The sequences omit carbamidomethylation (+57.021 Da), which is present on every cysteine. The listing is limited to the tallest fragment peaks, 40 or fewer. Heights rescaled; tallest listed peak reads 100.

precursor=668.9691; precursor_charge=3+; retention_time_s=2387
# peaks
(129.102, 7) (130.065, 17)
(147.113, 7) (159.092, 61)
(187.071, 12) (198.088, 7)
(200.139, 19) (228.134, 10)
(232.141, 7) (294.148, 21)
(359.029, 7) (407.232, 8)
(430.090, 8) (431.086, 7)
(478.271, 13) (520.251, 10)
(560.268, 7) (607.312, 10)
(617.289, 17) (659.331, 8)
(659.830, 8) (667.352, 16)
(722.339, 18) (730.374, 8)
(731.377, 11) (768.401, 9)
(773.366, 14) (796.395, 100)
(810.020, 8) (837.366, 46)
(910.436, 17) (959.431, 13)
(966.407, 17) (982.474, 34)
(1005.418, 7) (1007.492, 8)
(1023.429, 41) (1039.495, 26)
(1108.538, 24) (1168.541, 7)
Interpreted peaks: 147.113 y1 +K | 294.148 y2 +M[Oxidation] | 407.232 y3 +I | 478.271 y4 +A | 607.312 y5 +E | 722.339 y6 +D | 837.366 y7 +D | 966.407 y8 +E | 1023.429 y9 +G | 198.088 b2 +[Delta:H(2)C(2)]-NG | 667.352 b6 | 796.395 b7 +E | 982.474 b8 +W | 1039.495 b9 +G | 520.251 b9(2+) | 1168.541 b10 +E | 129.102 y1-H2O | 773.366 y7-CH4SO | 959.431 y9-CH4SO | 1005.418 y9-H2O | 768.401 a7 | 187.071 int(GE) | 159.092 imm(W)
First choice: [Delta:H(2)C(2)]-NGIRAEEWGEDDEAIM[Oxidation]K
Assignment confidence: 85%
Next best: another sequence or form [15%]
Calculated mass: 2003.8895 Da
Bonds covered: 12 of 16
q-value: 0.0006
Taxon: Caenorhabditis elegans
Observed mass: 2003.885 Da
Residues whose order the peaks leave open: N1-G2, I3-E6

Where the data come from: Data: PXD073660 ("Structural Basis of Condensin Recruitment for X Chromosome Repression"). The biological source of the sample is Caenorhabditis elegans. The sample: treatment: BS3 cross-linking; dose: 0.5 mM BS3; extract: in-gel trypsin digest of cross-linked bands. Enzymatic digestion was performed using trypsin. Which instrument? Orbitrap Ascend.